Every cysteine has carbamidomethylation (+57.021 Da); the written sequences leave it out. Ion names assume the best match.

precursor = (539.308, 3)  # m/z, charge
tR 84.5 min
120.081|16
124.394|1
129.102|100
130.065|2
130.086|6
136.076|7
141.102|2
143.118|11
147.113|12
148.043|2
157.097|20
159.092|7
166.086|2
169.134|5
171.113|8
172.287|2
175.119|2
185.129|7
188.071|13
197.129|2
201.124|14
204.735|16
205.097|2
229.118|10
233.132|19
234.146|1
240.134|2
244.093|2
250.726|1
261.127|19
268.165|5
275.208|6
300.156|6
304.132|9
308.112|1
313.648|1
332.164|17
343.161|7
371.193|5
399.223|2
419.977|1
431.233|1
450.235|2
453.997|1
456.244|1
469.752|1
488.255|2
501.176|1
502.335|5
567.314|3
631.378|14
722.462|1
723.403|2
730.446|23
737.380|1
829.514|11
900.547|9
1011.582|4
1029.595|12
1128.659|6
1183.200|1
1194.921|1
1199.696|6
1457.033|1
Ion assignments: 147.113 y1+ +K | 275.208 y2+ +K | 502.335 y4+ +NL | 631.378 y5+ +E | 730.446 y6+ +V | 829.514 y7+ +V | 900.547 y8+ +A | 1029.595 y9+ +E | 1128.659 y10+ +V | 1199.696 y11+ +A | 157.097 b2+ +GV | 304.132 b3+ +M[Oxidation] | 488.255 b5+ +LA | 130.086 y1-NH3+ | 1011.582 y9-H2O+ | 240.134 b3-CH4SO+ | 723.403 b8-CH4SO+ | 129.102 a2+ | 143.118 internal-AV-CO | 171.113 internal-AV | 185.129 internal-LA | 201.124 internal-VE-CO | 229.118 internal-VE | 233.132 internal-M[Oxidation]L-CO | 244.093 internal-EN | 261.127 internal-M[Oxidation]L | 300.156 internal-AVE | 332.164 internal-M[Oxidation]LA | 343.161 internal-VEN | 371.193 internal-AVEA | 399.223 internal-VEAV | 431.233 internal-VM[Oxidation]LA | 456.244 internal-VENL
Assignment: GVM[Oxidation]LAVEAVVENLKK
Match probability: 99%
Elemental formula: C71H126N18O22S
Theoretical neutral mass: 1614.9015 Da
Explained intensity: 77%
Bond coverage: 12 of 14
Measured neutral mass: 1614.902 Da

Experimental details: Digestion protease: trypsin. MS/MS acquired on Q Exactive.